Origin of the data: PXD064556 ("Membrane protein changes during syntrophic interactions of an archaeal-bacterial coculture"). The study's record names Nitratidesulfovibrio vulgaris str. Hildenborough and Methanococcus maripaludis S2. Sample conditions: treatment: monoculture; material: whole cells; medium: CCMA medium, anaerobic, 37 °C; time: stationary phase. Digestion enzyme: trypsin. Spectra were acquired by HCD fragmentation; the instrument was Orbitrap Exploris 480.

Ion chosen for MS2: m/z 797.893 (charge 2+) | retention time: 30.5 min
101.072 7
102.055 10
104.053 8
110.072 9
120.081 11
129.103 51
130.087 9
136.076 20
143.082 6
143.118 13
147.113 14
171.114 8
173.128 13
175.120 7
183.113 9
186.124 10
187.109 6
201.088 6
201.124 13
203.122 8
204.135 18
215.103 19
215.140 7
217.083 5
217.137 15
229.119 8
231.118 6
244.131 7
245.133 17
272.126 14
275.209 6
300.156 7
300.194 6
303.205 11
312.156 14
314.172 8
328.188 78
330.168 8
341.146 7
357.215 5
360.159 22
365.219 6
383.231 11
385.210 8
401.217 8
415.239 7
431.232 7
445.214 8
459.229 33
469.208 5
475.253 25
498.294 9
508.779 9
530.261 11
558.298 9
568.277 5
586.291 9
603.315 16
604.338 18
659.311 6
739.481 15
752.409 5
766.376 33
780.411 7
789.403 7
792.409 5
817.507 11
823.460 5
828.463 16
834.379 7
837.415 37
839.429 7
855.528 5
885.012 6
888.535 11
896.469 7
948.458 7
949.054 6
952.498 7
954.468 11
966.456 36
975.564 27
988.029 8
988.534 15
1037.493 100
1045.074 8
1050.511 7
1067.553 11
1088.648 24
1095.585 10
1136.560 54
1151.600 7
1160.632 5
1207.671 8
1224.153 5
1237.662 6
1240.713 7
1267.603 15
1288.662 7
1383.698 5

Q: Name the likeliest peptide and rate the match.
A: VDLMVAEAYQGDVGK
Match confidence: 99%

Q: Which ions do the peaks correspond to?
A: Q immonium = 101.072, E immonium = 102.055, M immonium = 104.053, y1-H2O = 129.103, y1-NH3 = 130.087, Y immonium = 136.076, internal VA-CO = 143.118, y1 = 147.113, internal VA = 171.114, y2-H2O = 186.124, a2 = 187.109, internal AE = 201.088, internal DL-CO = 201.124, internal MV-CO = 203.122, y2 = 204.135, b2 = 215.103, internal LM-CO = 217.137, internal DL = 229.119, internal MV = 231.118, internal LM = 245.133, internal VAE = 300.156, a3 = 300.194, y3 = 303.205, b3 = 328.188, internal DLM = 360.159, internal LMVA = 415.239, a4 = 431.232, b4 = 459.229, y5 = 475.253, b5 = 558.298, y6-NH3 = 586.291, y6 = 603.315, y7 = 766.376, y8 = 837.415, y9 = 966.456, y10 = 1037.493, y11 = 1136.560, y12 = 1267.603
Looks chimeric with: AAELLKIPENQVLSASTGVIGRK (3+, m/z 798.80): b2 = 143.082, b3 = 272.126, b4 = 385.210, b5 = 498.294, y9 = 888.535, y10 = 975.564, y11 = 1088.648, b11 = 1207.671